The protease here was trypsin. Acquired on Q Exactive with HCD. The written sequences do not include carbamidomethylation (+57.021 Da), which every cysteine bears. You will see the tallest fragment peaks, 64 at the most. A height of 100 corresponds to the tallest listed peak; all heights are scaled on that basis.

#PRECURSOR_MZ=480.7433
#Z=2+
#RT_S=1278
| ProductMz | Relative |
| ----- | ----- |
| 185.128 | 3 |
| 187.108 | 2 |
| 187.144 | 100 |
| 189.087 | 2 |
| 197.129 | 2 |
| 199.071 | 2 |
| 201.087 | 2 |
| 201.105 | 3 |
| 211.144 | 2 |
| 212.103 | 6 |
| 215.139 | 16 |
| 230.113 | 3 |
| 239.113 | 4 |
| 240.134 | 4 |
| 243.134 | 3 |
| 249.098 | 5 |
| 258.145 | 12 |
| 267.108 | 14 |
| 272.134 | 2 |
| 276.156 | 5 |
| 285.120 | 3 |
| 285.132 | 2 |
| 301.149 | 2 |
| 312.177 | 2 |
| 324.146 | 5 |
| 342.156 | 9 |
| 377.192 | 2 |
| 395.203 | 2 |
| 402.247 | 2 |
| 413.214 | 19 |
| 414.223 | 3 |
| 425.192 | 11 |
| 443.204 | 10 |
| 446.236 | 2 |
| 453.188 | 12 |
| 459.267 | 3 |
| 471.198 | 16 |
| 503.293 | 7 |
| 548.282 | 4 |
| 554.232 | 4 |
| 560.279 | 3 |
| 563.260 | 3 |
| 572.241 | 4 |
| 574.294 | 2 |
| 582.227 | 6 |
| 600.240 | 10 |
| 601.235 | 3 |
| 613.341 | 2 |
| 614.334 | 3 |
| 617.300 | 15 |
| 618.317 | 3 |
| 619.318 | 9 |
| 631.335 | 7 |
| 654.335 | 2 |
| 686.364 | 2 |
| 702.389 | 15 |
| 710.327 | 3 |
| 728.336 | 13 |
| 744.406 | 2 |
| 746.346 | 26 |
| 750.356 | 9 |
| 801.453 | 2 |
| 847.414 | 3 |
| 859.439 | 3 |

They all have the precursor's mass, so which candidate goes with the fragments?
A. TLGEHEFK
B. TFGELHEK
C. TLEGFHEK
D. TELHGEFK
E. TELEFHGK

C, which is TLEGFHEK.

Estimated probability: 0.99
Annotated peaks: 187.144 = a2, 197.129 = b2-H2O, 215.139 = b2, 239.113 = internal HE-CO, 243.134 = internal LE, 249.098 = internal HE-H2O, 258.145 = y2-H2O, 267.108 = internal HE, 272.134 = y4-NH3++, 276.156 = y2, 285.132 = internal FH, 342.156 = internal GFH, 395.203 = y3-H2O, 413.214 = y3, 471.198 = internal EGFH, 548.282 = b5, 560.279 = y4, 617.300 = y5, 728.336 = y6-H2O, 746.346 = y6, 859.439 = y7